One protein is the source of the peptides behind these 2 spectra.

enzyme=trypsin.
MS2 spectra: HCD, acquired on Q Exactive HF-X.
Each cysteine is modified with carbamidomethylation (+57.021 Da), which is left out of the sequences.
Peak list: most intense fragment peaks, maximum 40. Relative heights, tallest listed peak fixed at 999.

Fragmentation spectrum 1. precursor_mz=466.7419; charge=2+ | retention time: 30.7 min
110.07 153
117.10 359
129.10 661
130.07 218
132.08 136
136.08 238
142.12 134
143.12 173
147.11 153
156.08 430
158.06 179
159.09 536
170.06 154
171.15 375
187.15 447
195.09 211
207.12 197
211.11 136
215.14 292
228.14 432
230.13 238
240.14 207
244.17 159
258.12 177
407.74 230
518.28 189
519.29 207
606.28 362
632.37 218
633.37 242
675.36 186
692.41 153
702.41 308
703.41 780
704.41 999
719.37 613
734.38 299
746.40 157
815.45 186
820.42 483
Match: WAYVEKH
Est. probability: 0.95
Fragment matches:
110.07,imm(H)
136.08,imm(Y)
156.08,y1
159.09,imm(W)
230.13,a2
258.12,b2
675.36,y5
746.40,y6

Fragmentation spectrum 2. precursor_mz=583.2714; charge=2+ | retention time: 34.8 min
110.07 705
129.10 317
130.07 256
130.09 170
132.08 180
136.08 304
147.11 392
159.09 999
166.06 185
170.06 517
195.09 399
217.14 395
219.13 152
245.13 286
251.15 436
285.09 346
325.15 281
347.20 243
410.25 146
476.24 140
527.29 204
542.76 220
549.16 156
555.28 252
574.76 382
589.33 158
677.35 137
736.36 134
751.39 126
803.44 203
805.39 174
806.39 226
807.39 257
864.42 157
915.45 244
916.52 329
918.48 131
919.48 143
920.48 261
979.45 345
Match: WDQM[Oxidation]LEAEK
Est. probability: 0.99
Fragment matches:
129.10,y1-H2O
130.09,y1-NH3
147.11,y1
159.09,imm(W)
347.20,y3
476.24,y4
574.76,prec-NH3^2
589.33,y5
736.36,y6
864.42,y7
915.45,y8-CH4SO
979.45,y8

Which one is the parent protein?
Peptide ABC transporter substrate-binding protein (RAK27_15790, A0AAW9JWV7, Carnobacterium maltaromaticum).

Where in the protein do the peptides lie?
WDQMLEAEK (508-516), WAYVEKH (556-562).

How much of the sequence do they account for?
3%, that is 16 of 562 residues.